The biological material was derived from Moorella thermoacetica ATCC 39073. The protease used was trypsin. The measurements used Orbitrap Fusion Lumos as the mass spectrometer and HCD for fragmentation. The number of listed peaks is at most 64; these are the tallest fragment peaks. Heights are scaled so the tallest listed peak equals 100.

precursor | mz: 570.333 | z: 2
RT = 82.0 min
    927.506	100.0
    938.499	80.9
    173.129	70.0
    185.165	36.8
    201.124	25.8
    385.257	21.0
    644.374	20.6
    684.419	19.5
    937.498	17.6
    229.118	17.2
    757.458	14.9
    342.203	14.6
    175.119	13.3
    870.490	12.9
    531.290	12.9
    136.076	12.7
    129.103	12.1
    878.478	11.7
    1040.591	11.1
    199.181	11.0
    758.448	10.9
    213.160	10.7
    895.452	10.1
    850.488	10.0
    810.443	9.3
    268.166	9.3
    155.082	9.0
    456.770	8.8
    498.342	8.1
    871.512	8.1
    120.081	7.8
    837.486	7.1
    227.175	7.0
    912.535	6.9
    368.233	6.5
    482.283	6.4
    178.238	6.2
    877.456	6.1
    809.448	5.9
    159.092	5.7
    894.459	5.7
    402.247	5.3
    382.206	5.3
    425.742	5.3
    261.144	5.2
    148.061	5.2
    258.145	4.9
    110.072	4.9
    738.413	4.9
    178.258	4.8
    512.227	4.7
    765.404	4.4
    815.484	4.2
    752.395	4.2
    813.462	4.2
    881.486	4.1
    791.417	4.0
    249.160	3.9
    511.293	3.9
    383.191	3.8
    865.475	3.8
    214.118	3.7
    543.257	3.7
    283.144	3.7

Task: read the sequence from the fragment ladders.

Precursor m/z 570.333 at 2+ works out to 1138.651 Da neutral mass.

Here is the y series, read from the C-terminus and starting from water plus a proton (19.018):
y1 175.119: +156.101 = R
y3 385.257: +210.138 = a gap that could be L/I + P
y4 498.342: +113.085 = L/I
y5 684.419: +186.077 = W
y6 813.462: +129.043 = E
y7 870.490: +57.028 = G
y8 927.506: +57.016 = G
y9 1040.591: +113.085 = L/I
Remaining mass between the last y ion and MH+: 99.07 = V

These singly charged ions give only part of the sequence: VLGGEWL[210.138]R. Leu and Ile weigh the same, so both are written L.

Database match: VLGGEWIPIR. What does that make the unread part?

PI accounts for the 210.138 gap (calc. 210.137).
Peptide mass: 1138.650 Da (calculated).

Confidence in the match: firm
Peak annotations:
imm. W: 159.09
y1: 175.12
a2: 185.17
b2: 213.16
y3-NH3: 368.23
y3: 385.26
y4: 498.34
y5: 684.42
y6: 813.46
y7: 870.49
y8: 927.51
y9: 1040.59